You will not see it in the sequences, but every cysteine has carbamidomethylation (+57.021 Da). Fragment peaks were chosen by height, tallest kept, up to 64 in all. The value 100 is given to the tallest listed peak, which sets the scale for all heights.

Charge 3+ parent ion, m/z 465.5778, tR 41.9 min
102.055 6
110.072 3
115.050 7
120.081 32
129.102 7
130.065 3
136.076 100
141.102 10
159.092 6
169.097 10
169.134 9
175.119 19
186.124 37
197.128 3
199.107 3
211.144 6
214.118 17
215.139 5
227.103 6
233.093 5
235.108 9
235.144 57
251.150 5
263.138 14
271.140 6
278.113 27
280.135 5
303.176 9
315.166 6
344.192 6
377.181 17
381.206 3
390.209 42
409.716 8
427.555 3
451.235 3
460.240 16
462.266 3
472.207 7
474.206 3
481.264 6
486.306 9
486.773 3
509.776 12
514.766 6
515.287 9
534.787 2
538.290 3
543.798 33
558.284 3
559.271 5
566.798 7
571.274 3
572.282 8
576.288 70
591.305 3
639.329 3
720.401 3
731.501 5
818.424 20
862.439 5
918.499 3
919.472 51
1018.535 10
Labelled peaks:
m/z 136.076: Y immonium
m/z 159.092: W immonium
m/z 175.119: y1
m/z 186.124: int. NV-CO
m/z 214.118: int. NV
m/z 235.144: a2
m/z 263.138: b2
m/z 278.113: int. YN
m/z 280.135: y4-NH3++
m/z 303.176: y2
m/z 315.166: int. NVT
m/z 344.192: int. TK(gg)
m/z 377.181: b3
m/z 390.209: y3
m/z 409.716: y5++
m/z 451.235: y6-H2O++
m/z 460.240: y6++
m/z 509.776: y7++
m/z 558.284: y4-H2O
m/z 566.798: y8++
m/z 576.288: y4
m/z 639.329: y9-H2O++
m/z 818.424: y5
m/z 919.472: y6
m/z 1018.535: y7
Putative peptide: VYNVTK(gg)WSQR (near certain, 99%)
Modified residues: a diglycine remnant of ubiquitin on K6 | Formula: C62H95N19O18 | Precursor mass error: +0.9 ppm | Bonds covered: 8 of 9 | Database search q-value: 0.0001 | From protein: Acyl-CoA 6-desaturase (Fads2, Q9Z0R9) | Measured neutral mass: 1393.712 Da | Order taken from the database: V1-Y2

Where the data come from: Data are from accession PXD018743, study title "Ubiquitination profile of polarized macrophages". The specimen is from Mus musculus. Recorded for this sample: material: macrophages; treatment: vehicle (PBS); extract: K-ε-GG ubiquitin remnant peptide enrichment. Enzyme: trypsin. Setup: Q Exactive, HCD.